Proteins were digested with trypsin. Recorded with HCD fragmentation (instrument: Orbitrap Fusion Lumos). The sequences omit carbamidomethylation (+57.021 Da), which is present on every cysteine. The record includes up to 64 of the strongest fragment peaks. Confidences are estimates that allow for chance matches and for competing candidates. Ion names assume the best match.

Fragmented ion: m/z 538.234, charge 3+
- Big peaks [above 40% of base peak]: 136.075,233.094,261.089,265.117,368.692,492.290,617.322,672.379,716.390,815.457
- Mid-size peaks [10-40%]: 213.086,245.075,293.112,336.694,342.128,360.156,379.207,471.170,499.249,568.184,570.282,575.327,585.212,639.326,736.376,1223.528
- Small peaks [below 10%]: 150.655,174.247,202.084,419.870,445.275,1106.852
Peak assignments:
ion	m/z
y3 +GFR	379.207
y4 +L	492.290
y5 +M(+15.99)	639.326
y6 +P	736.376
y6++	368.692
y10	1223.528
b2 +YE	293.112
y5-CH4SO	575.327
y6-CH4SO	672.379
y6-CH4SO++	336.694
a2	265.117
internal EPD	342.128
internal EPDE	471.170
internal PDEEN	585.212
imm(Y)	136.075
Hits: {"YEPDEENPM(+15.99)LGFR": "confident"}
Chemical formula: C70H101N17O25S
Theoretical neutral mass: 1611.6875 Da
Bonds covered: 6 of 12
Measured neutral mass: 1611.680 Da